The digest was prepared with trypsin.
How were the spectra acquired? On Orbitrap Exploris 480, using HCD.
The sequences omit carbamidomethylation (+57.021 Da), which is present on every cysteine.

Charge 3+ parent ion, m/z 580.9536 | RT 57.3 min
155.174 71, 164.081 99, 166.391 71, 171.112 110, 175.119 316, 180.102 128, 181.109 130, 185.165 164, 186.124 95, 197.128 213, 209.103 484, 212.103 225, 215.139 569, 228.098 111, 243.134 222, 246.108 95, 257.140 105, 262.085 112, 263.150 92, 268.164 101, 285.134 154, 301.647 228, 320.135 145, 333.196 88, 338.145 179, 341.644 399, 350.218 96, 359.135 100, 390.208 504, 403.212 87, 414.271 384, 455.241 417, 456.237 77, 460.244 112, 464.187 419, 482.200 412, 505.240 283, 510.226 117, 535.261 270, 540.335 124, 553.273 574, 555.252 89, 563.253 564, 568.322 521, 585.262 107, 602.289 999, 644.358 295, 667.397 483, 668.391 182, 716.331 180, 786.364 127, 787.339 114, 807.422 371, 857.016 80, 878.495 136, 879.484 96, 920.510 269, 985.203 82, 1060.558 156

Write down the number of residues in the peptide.
16 amino acid residues.

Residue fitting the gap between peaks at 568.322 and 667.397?
Measured gap 99.075 versus residue mass 99.068: a match to valine (V).

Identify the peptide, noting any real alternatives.
AVFHIVPNM[Oxidation]NPDGSAR
Confidence: 99%

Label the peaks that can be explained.
175.119: y1
390.208: y4
505.240: y5
602.289: y6
301.647: y6^2
716.331: y7
171.112: b2
455.241: b4
568.322: b5
667.397: b6
878.495: b8
585.262: y6-NH3
350.218: int HIV
359.135: int PNM[Oxidation]
Probable co-eluting peptide: EIIYTEPAVK [z=2] - b2 243.134, y4 414.271, y6 644.358, y7 807.422, y8 920.510